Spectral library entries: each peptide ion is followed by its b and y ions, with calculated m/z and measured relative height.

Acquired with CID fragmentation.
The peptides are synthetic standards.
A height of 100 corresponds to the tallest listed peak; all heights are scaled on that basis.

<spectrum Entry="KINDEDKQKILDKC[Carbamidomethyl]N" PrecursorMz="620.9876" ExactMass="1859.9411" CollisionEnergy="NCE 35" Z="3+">
<productMz>866.930 810.388 573.819 720.888 715.326 649.297 695.853 762.381 784.936 663.375 550.291 471.256 606.833 843.421 536.213 421.186 293.091 600.299 890.476 753.367 509.771 971.479 631.332 864.951 422.214 445.742 486.243 242.186 356.229 1018.535 1099.574 1146.630</productMz>
<rel_int>100 79 51 49 43 39 36 35 34 28 26 24 24 23 22 20 13 13 12 11 10 10 9 9 5 5 4 3 2 2 1 1</rel_int>
<ion>"y14^2" "y13^2" "y9^2" "b12^2" "b6" "y5" "y11^2" "y6" "b13^2" "b11^2" "b9^2" "b4" "b10^2" "b7" "y4" "y3" "y2" "b5" "y7" "y12^2" "y8^2" "b8" "y10^2" "b14^2" "b7^2" "y7^2" "b8^2" "b2" "b3" "y8" "b9" "y9"</ion>
</spectrum>

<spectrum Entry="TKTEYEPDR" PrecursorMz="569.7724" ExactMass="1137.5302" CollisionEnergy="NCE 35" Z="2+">
<productMz>909.395 516.241 230.150 679.305 808.347 387.199 519.249 460.240 964.426 175.119 752.346 623.304 331.198 455.201 482.717 258.624 312.155 340.156 425.203</productMz>
<rel_int>100 32 26 24 20 18 16 12 12 10 10 8 6 6 6 4 4 4 2</rel_int>
<ion>"y7" "y4" "b2" "y5" "y6" "y3" "y8^2" "b4" "b8" "y1" "b6" "b5" "b3" "y7^2" "b8^2" "y4^2" "b5^2" "y5^2" "b7^2"</ion>
</spectrum>

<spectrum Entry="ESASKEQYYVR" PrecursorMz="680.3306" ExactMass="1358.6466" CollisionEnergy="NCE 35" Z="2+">
<productMz>857.415 728.373 615.809 572.293 536.775 600.314 437.251 985.510 493.259 1072.542 632.289 274.187 1143.579 1185.542 503.246 923.411</productMz>
<rel_int>100 54 41 38 32 27 22 19 16 14 11 5 5 5 3 3</rel_int>
<ion>"y6" "y5" "y10^2" "y9^2" "y8^2" "y4" "y3" "y7" "y7^2" "y8" "b6" "y2" "y9" "b10" "b5" "b8"</ion>
</spectrum>

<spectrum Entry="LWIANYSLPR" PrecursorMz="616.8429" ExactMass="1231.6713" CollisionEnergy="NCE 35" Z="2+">
<productMz>933.515 820.431 300.171 272.172 385.256 635.351 749.394 472.288 598.335 560.301 413.255 961.514 484.292 848.430 761.398 467.261 375.201 410.719 318.179 1058.567</productMz>
<rel_int>100 66 63 59 41 41 37 32 31 23 20 18 15 15 9 7 4 2 1 1</rel_int>
<ion>"y8" "y7" "b2" "y2" "y3" "y5" "y6" "y4" "b5" "y9^2" "b3" "b8" "b4" "b7" "b6" "y8^2" "y6^2" "y7^2" "y5^2" "b9"</ion>
</spectrum>

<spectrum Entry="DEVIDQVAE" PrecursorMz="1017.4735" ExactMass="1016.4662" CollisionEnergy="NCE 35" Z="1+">
<productMz>799.383 870.420 700.315 674.336 561.251 457.229 773.404 344.145 572.256 446.225</productMz>
<rel_int>100 53 10 5 4 3 3 2 2 1</rel_int>
<ion>"b7" "b8" "b6" "y6" "y5" "b4" "y7" "b3" "b5" "y4"</ion>
</spectrum>

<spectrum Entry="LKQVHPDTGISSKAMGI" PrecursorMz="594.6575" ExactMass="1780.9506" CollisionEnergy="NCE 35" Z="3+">
<productMz>770.893 693.360 606.328 545.306 797.424 657.330 825.935 409.730 519.296 706.864 488.764 588.822 964.513 863.466 242.186 469.313 806.444 834.941 482.760 696.386 976.521 460.253 632.338 731.904 1176.593 189.123 320.164 370.245 818.452 185.626 303.668 347.184 403.726 432.236 540.274 1089.605</productMz>
<rel_int>100 82 79 77 31 28 28 21 21 21 18 18 18 15 13 13 13 13 10 10 10 8 8 8 8 5 5 5 5 3 3 3 3 3 3 3</rel_int>
<ion>"y15^2" "y7" "y6" "b10^2" "b15^2" "y13^2" "b16^2" "b7^2" "y5" "y14^2" "b9^2" "b11^2" "y10" "y9" "b2" "b4" "y8" "y16^2" "y10^2" "b13^2" "b9" "b8^2" "b12^2" "b14^2" "y12" "y2" "y3" "b3" "b7" "b3^2" "y6^2" "y7^2" "y8^2" "y9^2" "y11^2" "b10"</ion>
</spectrum>

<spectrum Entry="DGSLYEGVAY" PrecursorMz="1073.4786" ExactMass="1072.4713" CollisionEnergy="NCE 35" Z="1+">
<productMz>821.368 892.405 665.278 701.314 722.299 538.251 536.235 409.208 814.398</productMz>
<rel_int>100 93 11 11 9 8 3 2 2</rel_int>
<ion>"b8" "b9" "b6" "y6" "b7" "y5" "b5" "y4" "y7"</ion>
</spectrum>

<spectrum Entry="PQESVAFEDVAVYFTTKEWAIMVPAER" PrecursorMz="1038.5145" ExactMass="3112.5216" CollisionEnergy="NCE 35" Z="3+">
<productMz>1287.141 1444.712 1251.622 1380.191 472.251 815.444 702.360 1006.519 886.482 1072.561 1336.675 1113.567 1435.674 1003.437 571.320 921.466 1201.603 1178.088 1272.611 355.161 1021.491 1056.053 1114.531 888.410 1321.646 1329.698 1370.172 1430.746 971.001 1173.542 612.299 1272.112 1470.212 442.193 839.935 1102.505 1150.050 1206.592 1508.742 541.262 759.367 766.401 1841.925 665.353 715.877 956.970 1405.691 1531.794 1582.742 1678.862 601.305</productMz>
<rel_int>100 70 49 35 20 19 18 18 17 17 16 15 15 13 12 12 12 11 11 10 10 9 9 8 7 7 7 7 6 6 5 5 5 4 4 4 4 4 4 3 3 3 3 2 2 2 2 2 2 2 1</rel_int>
<ion>"y22^2" "y25^2" "y21^2" "y24^2" "y4" "y7" "y6" "y17^2" "y8" "y9" "y23^2" "y19^2" "b13" "b9" "y5" "y15^2" "y10" "y20^2" "b12" "b3" "b18^2" "y18^2" "b19^2" "b8" "b23^2" "y11" "b24^2" "y12" "y16^2" "b11" "b6" "b22^2" "b26^2" "b4" "y14^2" "b10" "b20^2" "b21^2" "y26^2" "b5" "b7" "y13^2" "y15" "y11^2" "y12^2" "b17^2" "b25^2" "y13" "b14" "y14" "y10^2"</ion>
</spectrum>

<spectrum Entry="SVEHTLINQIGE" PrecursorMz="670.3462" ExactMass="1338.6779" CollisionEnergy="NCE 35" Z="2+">
<productMz>568.309 780.425 560.267 511.767 596.820 1022.527 554.257 1135.611 894.468 318.166 446.225 577.296 626.830 205.082 1024.542 1192.632 453.209 786.436 316.150 447.738 887.483 1153.585</productMz>
<rel_int>100 74 73 64 51 50 39 24 18 10 10 8 8 5 4 4 3 3 2 2 2 2</rel_int>
<ion>"b10^2" "b7" "y5" "b9^2" "b11^2" "b9" "b5" "b10" "b8" "y3" "y4" "y10^2" "y11^2" "y2" "y9" "b11" "b4" "y7" "b3" "b8^2" "y8" "y10"</ion>
</spectrum>

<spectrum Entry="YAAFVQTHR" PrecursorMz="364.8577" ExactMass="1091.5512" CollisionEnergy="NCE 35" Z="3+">
<productMz>429.733 465.251 207.116 235.108 271.146 394.214 541.284 320.680 413.226 156.593 175.119 306.145 312.178 453.213 640.353 552.282</productMz>
<rel_int>100 32 22 18 13 8 6 5 5 4 3 2 2 2 2 1</rel_int>
<ion>"y7^2" "y8^2" "y3^2" "b2" "y4^2" "y6^2" "y4" "y5^2" "y3" "y2^2" "y1" "b3" "y2" "b4" "y5" "b5"</ion>
</spectrum>

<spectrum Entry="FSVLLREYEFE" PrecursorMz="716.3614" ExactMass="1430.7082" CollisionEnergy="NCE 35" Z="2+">
<productMz>1137.594 642.827 1008.551 295.129 872.378 569.301 985.463 1284.662 1098.547 845.488 560.344 599.311 424.171 587.235 447.260 1197.615 334.176 358.726 235.108 504.779</productMz>
<rel_int>100 48 45 39 25 23 19 17 15 14 12 8 7 7 5 5 4 2 1 1</rel_int>
<ion>"b9" "y10^2" "b8" "y2" "y6" "b9^2" "y7" "b10" "y8" "b7" "b5" "y9^2" "y3" "y4" "b4" "y9" "b3" "b6^2" "b2" "b8^2"</ion>
</spectrum>

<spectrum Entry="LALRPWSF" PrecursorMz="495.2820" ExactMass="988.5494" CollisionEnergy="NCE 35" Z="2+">
<productMz>805.436 454.314 824.478 536.250 412.742 737.446 692.352 253.118 185.128 166.086 876.473 403.221 298.213 439.198 369.227 551.366</productMz>
<rel_int>100 69 57 55 51 44 36 33 31 28 13 12 7 4 2 2</rel_int>
<ion>"y6" "b4" "b7" "y4" "b7^2" "b6" "y5" "y2" "b2" "y1" "y7" "y6^2" "b3" "y3" "b6^2" "b5"</ion>
</spectrum>

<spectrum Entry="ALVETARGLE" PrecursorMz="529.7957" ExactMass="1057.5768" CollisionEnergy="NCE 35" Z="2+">
<productMz>911.531 437.735 775.394 456.269 874.463 646.352 741.425 545.304 185.128 413.239 284.197 474.267 514.287 318.166 494.277 399.727 798.447 585.324 371.216 261.145 323.680</productMz>
<rel_int>100 81 75 65 56 45 38 31 27 25 24 22 19 15 15 14 14 9 8 4 1</rel_int>
<ion>"b9" "y8^2" "y7" "b9^2" "y8" "y6" "b7" "y5" "b2" "b4" "b3" "y4" "b5" "y3" "y9^2" "b8^2" "b8" "b6" "b7^2" "y2" "y6^2"</ion>
</spectrum>